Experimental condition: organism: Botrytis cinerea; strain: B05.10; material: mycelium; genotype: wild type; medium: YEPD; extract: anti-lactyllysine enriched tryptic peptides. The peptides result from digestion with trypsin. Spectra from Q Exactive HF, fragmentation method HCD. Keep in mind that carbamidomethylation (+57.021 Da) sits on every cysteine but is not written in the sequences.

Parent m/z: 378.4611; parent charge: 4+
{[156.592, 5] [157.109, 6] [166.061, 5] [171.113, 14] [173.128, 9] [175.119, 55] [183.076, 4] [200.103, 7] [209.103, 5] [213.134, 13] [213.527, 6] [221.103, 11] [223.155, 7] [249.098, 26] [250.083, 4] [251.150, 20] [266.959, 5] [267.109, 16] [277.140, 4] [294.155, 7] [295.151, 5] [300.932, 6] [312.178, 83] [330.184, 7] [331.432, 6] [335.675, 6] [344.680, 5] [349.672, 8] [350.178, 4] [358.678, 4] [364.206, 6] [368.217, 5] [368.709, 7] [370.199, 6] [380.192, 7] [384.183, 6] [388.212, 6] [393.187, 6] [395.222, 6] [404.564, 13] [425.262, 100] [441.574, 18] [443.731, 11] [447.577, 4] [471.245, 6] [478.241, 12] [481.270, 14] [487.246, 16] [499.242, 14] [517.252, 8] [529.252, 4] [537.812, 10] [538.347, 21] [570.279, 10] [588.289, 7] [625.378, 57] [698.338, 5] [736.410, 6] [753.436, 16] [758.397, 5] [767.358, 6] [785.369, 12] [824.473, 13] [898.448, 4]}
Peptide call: GLEHLHAQSIIHR - 99%
Modifications: none
Calculated mass: 1509.8164 Da
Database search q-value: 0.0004
Measured neutral mass: 1509.815 Da
Order not fixed by the main ion series: none
Annotation:
175.119	y1+ +R
312.178	y2+ +H
156.592	y2++
425.262	y3+ +I
213.134	y3++
538.347	y4+ +I
625.378	y5+ +S
753.436	y6+ +Q
824.473	y7+ +A
481.270	y8++ +H
537.812	y9++ +L
404.564	y10+++ +H
447.577	y11+++ +E
364.206	y12++++ +L
171.113	b2+ +GL
758.397	b7+
443.731	b8++ +Q
487.246	b9++ +S
157.109	y1-H2O+
295.151	y2-NH3+
736.410	y6-NH3+
368.217	y6-H2O++
368.709	y6-NH3++
478.241	b9-H2O++
200.103	int. AQ
209.103	int. HA
223.155	int. HL-CO
249.098	int. EH-H2O
251.150	int. HL
267.109	int. EH
380.192	int. LEH
517.252	int. EHLH